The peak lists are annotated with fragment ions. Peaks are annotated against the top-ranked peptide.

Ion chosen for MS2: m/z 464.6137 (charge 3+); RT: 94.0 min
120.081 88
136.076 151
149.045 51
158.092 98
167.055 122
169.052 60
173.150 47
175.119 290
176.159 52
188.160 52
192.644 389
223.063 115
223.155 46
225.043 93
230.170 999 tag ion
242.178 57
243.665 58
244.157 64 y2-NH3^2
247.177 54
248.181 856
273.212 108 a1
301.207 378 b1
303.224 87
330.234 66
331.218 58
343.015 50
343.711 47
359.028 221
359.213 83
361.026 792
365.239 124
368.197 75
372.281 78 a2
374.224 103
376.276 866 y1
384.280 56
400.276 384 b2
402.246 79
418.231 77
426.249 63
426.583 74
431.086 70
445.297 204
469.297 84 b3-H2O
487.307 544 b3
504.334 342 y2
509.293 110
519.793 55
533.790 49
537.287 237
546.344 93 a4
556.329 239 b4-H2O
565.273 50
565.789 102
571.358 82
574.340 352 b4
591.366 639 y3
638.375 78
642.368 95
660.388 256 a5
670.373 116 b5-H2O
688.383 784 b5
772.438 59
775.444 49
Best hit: (tmt)-AVSSNISQK(tmt) - 99%
Mass error: +0.5 ppm | Explained intensity: 51% | Species: Homo sapiens | Measured neutral mass: 1390.819 Da

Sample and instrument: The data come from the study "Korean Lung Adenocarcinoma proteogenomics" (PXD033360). Taxon: Homo sapiens. Recorded for this sample: material: lung tissue; clinical group: never-smoker lung adenocarcinoma without EGFR or ALK alteration; extract: tryptic peptides, high-pH reversed-phase fraction, global proteome; fraction: 4. Protease for the digest: trypsin. MS/MS on Q Exactive, fragmentation by HCD.